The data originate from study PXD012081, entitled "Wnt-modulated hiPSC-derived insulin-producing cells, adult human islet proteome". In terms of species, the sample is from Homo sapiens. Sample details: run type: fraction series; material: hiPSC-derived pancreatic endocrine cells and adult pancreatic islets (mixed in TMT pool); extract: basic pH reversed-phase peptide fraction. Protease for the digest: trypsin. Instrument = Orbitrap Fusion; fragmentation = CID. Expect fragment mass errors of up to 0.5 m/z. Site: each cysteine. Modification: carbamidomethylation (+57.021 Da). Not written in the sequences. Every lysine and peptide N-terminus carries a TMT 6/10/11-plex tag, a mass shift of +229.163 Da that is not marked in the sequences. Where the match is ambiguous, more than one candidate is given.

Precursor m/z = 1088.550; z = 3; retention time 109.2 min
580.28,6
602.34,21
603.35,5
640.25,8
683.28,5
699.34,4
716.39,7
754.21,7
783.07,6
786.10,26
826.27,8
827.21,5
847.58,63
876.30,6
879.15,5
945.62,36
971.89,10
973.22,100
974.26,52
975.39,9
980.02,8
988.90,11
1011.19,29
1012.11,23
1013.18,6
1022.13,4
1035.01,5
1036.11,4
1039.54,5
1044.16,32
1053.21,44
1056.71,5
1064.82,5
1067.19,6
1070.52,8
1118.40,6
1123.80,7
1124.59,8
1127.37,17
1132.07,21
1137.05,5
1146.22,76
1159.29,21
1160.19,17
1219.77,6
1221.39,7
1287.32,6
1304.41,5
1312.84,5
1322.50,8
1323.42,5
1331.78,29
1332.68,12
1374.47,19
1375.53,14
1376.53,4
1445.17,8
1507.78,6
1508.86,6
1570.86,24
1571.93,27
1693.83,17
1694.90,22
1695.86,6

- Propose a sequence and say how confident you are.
  CLHSVGQPLTGQGEPVSQWPCNPEK, probability 99%

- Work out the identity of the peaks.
  973.22  y6
1146.22  b19^2
847.58  b14^2
974.26  y6 isotope
1053.21  b18^2
945.62  b16^2
1044.16  b18-H2O^2
1011.19  b7
1331.78  b22^2
1571.93  y11 isotope
786.10  y11^2
1570.86  y11
1012.11  b7 isotope
1694.90  b14 isotope
602.34  y3
1159.29  y7
1374.47  y9
1127.37  y18^2
1693.83  b14
1160.19  y7 isotope
1375.53  y9 isotope
988.90  b17^2
971.89  y15^2
826.27  b5
640.25  b3
1322.50  b10
716.39  y4
1221.39  b9
754.21  b12^2
783.07  b13^2
1507.78  b12
876.30  y5
1508.86  b12 isotope
580.28  y7^2
1219.77  y20^2
1287.32  y8
1323.42  b10 isotope
603.35  y3 isotope
1137.05  b19-H2O^2
827.21  b5 isotope
1022.13  y16^2

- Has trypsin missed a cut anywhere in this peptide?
  It has none.

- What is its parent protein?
  Phosphoenolpyruvate carboxykinase [GTP], mitochondrial (PCK2, Q16822), residues 210 to 234.

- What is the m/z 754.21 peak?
  Ion: b12^2. m/z: 754.21. Corresponds to the first 12 residues (CLHSVGQPLTGQ), charge 2+.

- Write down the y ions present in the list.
  y3, y4, y5, y6, y7, y8, y9, y11, y15, y16, y18 and y20.